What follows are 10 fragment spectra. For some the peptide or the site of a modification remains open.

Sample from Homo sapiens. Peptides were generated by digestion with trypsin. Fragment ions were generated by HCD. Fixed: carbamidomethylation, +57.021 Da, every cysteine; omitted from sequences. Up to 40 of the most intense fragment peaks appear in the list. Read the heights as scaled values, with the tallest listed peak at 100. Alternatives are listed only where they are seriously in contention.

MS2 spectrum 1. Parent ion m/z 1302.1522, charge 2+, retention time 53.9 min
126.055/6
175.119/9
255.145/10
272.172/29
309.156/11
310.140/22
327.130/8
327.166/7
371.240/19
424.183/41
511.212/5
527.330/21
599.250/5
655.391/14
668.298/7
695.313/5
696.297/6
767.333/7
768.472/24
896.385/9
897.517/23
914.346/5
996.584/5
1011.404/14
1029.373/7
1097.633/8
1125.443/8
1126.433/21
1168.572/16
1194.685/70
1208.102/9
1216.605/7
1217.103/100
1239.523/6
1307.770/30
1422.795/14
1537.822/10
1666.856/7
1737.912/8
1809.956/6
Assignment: AVPPNN(deam)SNAAEDDLPTVELQGVVPR
Probability correct: 0.35
Runners-up: AVPPN(deam)NSNAAEDDLPTVELQGVVPR (0.35); AVPPNNSN(deam)AAEDDLPTVELQGVVPR (0.25)
Too few site-determining ions to place the modification firmly.
Precursor neutral mass: 2602.290 Da
Peak labels under the best match:
- 175.119: y1
- 272.172: y2
- 371.240: y3
- 527.330: y5
- 655.391: y6
- 768.472: y7
- 897.517: y8
- 996.584: y9
- 1097.633: y10
- 1194.685: y11
- 1307.770: y12
- 1422.795: y13
- 1537.822: y14
- 1666.856: y15
- 1737.912: y16
- 1168.572: y22^2
- 1217.103: y23^2
- 255.145: y2-NH3
- 1208.102: y23-H2O^2
- 309.156: internal PPN
- 327.130: internal PNN(deam)
- 424.183: internal PPNN(deam)
- 511.212: internal PPNN(deam)S

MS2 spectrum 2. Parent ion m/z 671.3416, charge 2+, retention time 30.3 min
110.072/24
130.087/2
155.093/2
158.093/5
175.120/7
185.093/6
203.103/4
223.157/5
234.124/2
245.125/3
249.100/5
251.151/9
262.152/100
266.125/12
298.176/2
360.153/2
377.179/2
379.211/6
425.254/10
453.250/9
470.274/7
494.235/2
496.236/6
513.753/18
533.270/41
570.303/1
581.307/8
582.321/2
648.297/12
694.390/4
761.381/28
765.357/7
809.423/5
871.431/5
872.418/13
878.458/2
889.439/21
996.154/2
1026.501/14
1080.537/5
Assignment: TTLHQLDGVDSR
Probability correct: 0.99
PTMs: none
Precursor neutral mass: 1340.669 Da
Peak labels:
- 175.120: y1
- 262.152: y2
- 377.179: y3
- 533.270: y5
- 648.297: y6
- 761.381: y7
- 889.439: y8
- 1026.501: y9
- 513.753: y9^2
- 203.103: b2
- 453.250: b4
- 581.307: b5
- 694.390: b6
- 809.423: b7
- 1080.537: b10
- 158.093: y1-NH3
- 245.125: y2-NH3
- 360.153: y3-NH3
- 871.431: y8-H2O
- 872.418: y8-NH3
- 185.093: b2-H2O
- 298.176: b3-H2O
- 425.254: a4
- 223.157: internal LH-CO
- 251.151: internal LH
- 266.125: internal HQ
- 379.211: internal LHQ
- 494.235: internal HQLD
- 110.072: H immonium

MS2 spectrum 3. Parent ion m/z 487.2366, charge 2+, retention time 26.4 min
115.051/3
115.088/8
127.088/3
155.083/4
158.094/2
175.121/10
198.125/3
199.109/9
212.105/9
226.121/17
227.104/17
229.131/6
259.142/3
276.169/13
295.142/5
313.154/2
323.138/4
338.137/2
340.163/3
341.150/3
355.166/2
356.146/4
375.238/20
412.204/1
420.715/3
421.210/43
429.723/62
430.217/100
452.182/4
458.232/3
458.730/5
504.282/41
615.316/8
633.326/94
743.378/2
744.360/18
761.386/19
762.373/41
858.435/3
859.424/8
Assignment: GGPQ(deam)EEVTR
Probability correct: 0.98
PTMs: deamidation on Q4
Precursor neutral mass: 972.459 Da
Peak labels:
- 175.121: y1
- 276.169: y2
- 375.238: y3
- 504.282: y4
- 633.326: y5
- 762.373: y6
- 859.424: y7
- 430.217: y7^2
- 458.730: y8^2
- 115.051: b2
- 212.105: b3
- 341.150: b4
- 158.094: y1-NH3
- 259.142: y2-NH3
- 615.316: y5-H2O
- 744.360: y6-H2O
- 421.210: y7-H2O^2
- 323.138: b4-H2O
- 452.182: b5-H2O
- 313.154: a4
- 127.088: internal GP-CO
- 155.083: internal GP
- 199.109: internal PQ(deam)-CO
- 227.104: internal PQ(deam)
- 338.137: internal PQ(deam)E-H2O
- 356.146: internal PQ(deam)E

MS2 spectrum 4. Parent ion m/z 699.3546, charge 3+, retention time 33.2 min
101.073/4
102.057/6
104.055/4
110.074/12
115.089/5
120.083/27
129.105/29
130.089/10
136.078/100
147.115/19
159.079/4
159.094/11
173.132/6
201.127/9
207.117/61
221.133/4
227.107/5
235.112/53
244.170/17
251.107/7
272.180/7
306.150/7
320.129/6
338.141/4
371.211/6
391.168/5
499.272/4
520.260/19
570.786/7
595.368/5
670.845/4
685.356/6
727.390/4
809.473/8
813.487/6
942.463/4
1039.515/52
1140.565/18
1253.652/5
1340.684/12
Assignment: YAASSYLSLTPEQWKSHK
Probability correct: 0.99
PTMs: none
Precursor neutral mass: 2095.042 Da
Peak labels:
- 147.115: y1
- 371.211: y3
- 942.463: y7
- 1039.515: y8
- 520.260: y8^2
- 1140.565: y9
- 570.786: y9^2
- 1253.652: y10
- 1340.684: y11
- 670.845: y11^2
- 727.390: y12^2
- 235.112: b2
- 306.150: b3
- 130.089: y1-NH3
- 207.117: a2
- 110.074: H immonium
- 136.078: Y immonium
- 159.094: W immonium

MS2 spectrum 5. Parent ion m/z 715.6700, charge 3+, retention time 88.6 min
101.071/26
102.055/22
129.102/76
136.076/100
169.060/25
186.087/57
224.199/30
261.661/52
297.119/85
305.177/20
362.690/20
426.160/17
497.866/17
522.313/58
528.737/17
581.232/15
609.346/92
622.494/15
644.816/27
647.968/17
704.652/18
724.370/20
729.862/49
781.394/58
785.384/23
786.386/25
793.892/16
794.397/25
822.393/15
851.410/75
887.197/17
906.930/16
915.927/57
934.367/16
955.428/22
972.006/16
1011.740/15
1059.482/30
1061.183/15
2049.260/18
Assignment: EGQEDQGLTKDYGN(deam)SPLHR
Probability correct: 0.90
PTMs: deamidation on N14
Precursor neutral mass: 2143.988 Da
Peak labels:
- 522.313: y4
- 261.661: y4^2
- 609.346: y5
- 305.177: y5^2
- 724.370: y6
- 362.690: y6^2
- 781.394: y7
- 1059.482: y9
- 644.816: y11^2
- 729.862: y13^2
- 793.892: y14^2
- 851.410: y15^2
- 915.927: y16^2
- 785.384: y14-NH3^2
- 906.930: y16-H2O^2
- 169.060: b2-H2O
- 297.119: b3-H2O
- 426.160: b4-H2O
- 102.055: a1
- 186.087: internal GQ
- 101.071: Q immonium
- 136.076: Y immonium
- 794.397: y14^2 iso1

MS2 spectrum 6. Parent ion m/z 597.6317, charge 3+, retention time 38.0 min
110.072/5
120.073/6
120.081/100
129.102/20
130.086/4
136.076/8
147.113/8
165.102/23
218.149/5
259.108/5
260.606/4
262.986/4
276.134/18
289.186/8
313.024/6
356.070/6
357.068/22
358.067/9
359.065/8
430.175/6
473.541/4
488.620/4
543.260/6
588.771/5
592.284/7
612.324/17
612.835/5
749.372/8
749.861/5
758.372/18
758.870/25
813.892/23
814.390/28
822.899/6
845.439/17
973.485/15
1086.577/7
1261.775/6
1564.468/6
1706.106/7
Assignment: FQEYHIQQ(deam)NEALAAK
Probability correct: 0.55
Runners-up: FQEYHIQQN(deam)EALAAK (0.40)
Too few site-determining ions to place the modification firmly.
Precursor neutral mass: 1789.873 Da
Peak labels under the best match:
- 147.113: y1
- 218.149: y2
- 289.186: y3
- 845.439: y8
- 973.485: y9
- 1086.577: y10
- 612.324: y11^2
- 758.372: y13^2
- 276.134: b2
- 822.899: b14^2
- 129.102: y1-H2O
- 130.086: y1-NH3
- 749.372: y13-H2O^2
- 749.861: y13-NH3^2
- 259.108: b2-NH3
- 813.892: b14-H2O^2
- 430.175: internal EYH
- 110.072: H immonium
- 120.081: F immonium
- 136.076: Y immonium
- 758.870: y13^2 iso1
- 814.390: b14-H2O^2 iso1

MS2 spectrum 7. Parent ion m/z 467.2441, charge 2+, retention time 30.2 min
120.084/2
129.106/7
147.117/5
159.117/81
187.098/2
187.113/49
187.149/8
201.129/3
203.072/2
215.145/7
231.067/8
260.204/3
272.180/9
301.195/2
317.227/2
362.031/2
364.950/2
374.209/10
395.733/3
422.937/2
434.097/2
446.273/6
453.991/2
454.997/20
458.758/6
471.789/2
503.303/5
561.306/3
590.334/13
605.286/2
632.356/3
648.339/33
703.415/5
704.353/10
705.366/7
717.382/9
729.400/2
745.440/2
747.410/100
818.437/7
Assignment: SVVSDEGLK
Probability correct: 0.60
Precursor neutral mass: 932.474 Da
Peak labels: none made

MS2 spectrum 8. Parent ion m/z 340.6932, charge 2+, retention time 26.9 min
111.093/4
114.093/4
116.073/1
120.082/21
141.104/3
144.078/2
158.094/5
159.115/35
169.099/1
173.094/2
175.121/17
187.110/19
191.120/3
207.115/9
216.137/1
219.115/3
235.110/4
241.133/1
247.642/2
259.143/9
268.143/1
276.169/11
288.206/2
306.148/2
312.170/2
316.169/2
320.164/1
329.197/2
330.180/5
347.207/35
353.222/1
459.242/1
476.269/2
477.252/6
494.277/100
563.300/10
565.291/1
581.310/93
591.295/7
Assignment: VSFATR
Probability correct: 0.99
PTMs: none
Precursor neutral mass: 679.372 Da
Peak labels:
- 175.121: y1
- 276.169: y2
- 347.207: y3
- 494.277: y4
- 247.642: y4^2
- 581.310: y5
- 187.110: b2
- 158.094: y1-NH3
- 259.143: y2-NH3
- 329.197: y3-H2O
- 330.180: y3-NH3
- 476.269: y4-H2O
- 477.252: y4-NH3
- 563.300: y5-H2O
- 169.099: b2-H2O
- 316.169: b3-H2O
- 159.115: a2
- 173.094: internal AT
- 191.120: internal FA-CO
- 207.115: internal SF-CO
- 219.115: internal FA
- 235.110: internal SF
- 306.148: internal SFA
- 320.164: internal FAT
- 120.082: F immonium

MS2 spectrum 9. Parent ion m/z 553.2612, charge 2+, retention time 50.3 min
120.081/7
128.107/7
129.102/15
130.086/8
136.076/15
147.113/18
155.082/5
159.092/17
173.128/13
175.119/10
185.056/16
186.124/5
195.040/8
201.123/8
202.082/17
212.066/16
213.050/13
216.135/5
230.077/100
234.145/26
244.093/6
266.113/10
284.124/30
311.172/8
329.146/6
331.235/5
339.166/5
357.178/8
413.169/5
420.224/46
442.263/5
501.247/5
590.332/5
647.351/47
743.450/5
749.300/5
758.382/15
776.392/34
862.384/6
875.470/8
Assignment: DNVEGGIWSK isolated at M+1
Probability correct: 0.85
PTMs: none
Precursor neutral mass: 1104.508 Da (M+1 peak)
Peak labels:
- 147.113: y1
- 234.145: y2
- 420.224: y3
- 590.332: y5
- 647.351: y6
- 776.392: y7
- 875.470: y8
- 230.077: b2
- 329.146: b3
- 129.102: y1-H2O
- 130.086: y1-NH3
- 216.135: y2-H2O
- 758.382: y7-H2O
- 212.066: b2-H2O
- 213.050: b2-NH3
- 202.082: a2
- 244.093: internal EGG
- 357.178: internal EGGI
- 159.092: W immonium

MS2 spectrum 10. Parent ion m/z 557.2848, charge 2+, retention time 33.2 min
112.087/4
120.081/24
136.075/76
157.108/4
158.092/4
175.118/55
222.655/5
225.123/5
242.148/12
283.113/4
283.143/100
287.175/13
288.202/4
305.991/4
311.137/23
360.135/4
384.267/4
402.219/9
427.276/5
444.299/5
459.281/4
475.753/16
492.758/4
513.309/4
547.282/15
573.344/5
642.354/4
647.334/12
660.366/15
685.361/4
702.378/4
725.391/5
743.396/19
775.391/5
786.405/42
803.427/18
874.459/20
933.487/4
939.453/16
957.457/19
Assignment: YFTEELRR
Probability correct: 0.99
PTMs: none
Precursor neutral mass: 1112.555 Da
Peak labels:
- 175.118: y1
- 444.299: y3
- 573.344: y4
- 287.175: y4^2
- 702.378: y5
- 803.427: y6
- 402.219: y6^2
- 475.753: y7^2
- 311.137: b2
- 939.453: b7
- 157.108: y1-H2O
- 158.092: y1-NH3
- 427.276: y3-NH3
- 685.361: y5-NH3
- 786.405: y6-NH3
- 283.143: a2
- 360.135: internal TEE
- 112.087: R-NH3 immonium
- 120.081: F immonium
- 136.075: Y immonium